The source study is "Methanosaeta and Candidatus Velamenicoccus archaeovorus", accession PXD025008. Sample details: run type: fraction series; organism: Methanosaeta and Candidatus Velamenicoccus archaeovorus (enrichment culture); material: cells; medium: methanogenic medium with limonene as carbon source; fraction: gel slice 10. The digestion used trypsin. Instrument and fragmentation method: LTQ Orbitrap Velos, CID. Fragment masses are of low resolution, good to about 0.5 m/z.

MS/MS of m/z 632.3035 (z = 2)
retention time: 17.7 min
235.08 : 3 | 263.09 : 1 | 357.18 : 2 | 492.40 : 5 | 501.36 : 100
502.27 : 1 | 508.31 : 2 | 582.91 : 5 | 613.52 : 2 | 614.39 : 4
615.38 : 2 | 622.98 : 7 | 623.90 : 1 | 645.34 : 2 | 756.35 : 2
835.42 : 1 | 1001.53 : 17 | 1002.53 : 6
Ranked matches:
1) VYPGSDHPYTK (prob. 90%)
PTMs: none
Formula: C58H82N14O18
Precursor mass error: -0.6 ppm
Cleavages seen: 4 of 10
Labelled peaks:
- 235.08: a2
- 492.40: y9-18^2
- 501.36: y9^2
- 508.31: y4
- 582.91: y10^2
- 645.34: y5
- 756.35: b7
- 835.42: b8-18
- 1001.53: y9
- 1002.53: y9 M+1